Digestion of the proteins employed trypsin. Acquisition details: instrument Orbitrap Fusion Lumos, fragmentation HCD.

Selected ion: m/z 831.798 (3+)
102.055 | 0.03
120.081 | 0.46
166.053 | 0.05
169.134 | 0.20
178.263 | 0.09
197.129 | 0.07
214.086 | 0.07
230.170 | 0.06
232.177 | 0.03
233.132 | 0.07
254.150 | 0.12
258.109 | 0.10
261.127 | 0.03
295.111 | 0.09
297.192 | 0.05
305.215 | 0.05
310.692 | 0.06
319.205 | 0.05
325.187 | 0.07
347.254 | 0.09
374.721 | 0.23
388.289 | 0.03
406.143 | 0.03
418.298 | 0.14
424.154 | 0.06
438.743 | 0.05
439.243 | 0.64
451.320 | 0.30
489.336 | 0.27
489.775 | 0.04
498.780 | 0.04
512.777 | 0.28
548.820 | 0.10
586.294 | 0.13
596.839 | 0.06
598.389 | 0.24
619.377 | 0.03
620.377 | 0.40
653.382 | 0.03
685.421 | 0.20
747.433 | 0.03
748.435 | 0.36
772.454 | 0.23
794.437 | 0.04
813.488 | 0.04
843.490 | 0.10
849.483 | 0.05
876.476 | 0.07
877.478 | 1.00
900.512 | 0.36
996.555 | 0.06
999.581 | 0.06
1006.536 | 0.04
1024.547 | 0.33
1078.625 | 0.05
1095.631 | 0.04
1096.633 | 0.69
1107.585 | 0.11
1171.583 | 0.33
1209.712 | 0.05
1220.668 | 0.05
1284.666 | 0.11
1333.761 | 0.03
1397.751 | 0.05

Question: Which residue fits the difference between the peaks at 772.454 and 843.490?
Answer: The gap equals 71.036 and corresponds to alanine (A), which has a residue mass of 71.037.

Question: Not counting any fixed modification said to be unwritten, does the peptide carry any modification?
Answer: Yes. Modification entry: a TMTpro tag on the N-terminus, oxidation on M7 and a TMTpro tag on K17.

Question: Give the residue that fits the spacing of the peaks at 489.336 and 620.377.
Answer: Gap 131.041: methionine (M), residue mass 131.040.

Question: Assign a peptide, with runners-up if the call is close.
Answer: (tmtpro)-LAMQEFM(ox)ILPVGASSFK(tmtpro) (prob. 0.99)

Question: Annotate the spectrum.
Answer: 877.478: b5; 1096.633: y8; 120.081: immonium F; 620.377: b3; 900.512: y6; 748.435: b4; 1024.547: b6; 1171.583: b7; 451.320: y1; 489.336: b2; 598.389: y2; 772.454: y4; 685.421: y3; 169.134: internal-PV-CO; 418.298: b1; 254.150: internal-PVG; 1107.585: b7-CH4SO; 1284.666: b8; 258.109: internal-QE; 843.490: y5; 548.820: y8++; 295.111: internal-FM(ox); 197.129: internal-PV; 325.187: internal-PVGA; 233.132: internal-M(ox)I-CO; 424.154: internal-EFM(ox); 999.581: y7; 996.555: a6; 305.215: whole tag; 1078.625: y8-H2O; 1397.751: b9; 849.483: a5; 1220.668: b8-CH4SO; 1209.712: y9; 1006.536: b6-H2O; 406.143: internal-EFM(ox)-H2O; 102.055: immonium E; 261.127: internal-M(ox)I

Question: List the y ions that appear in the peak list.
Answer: y1, y2, y3, y4, y5, y6, y7, y8 and y9.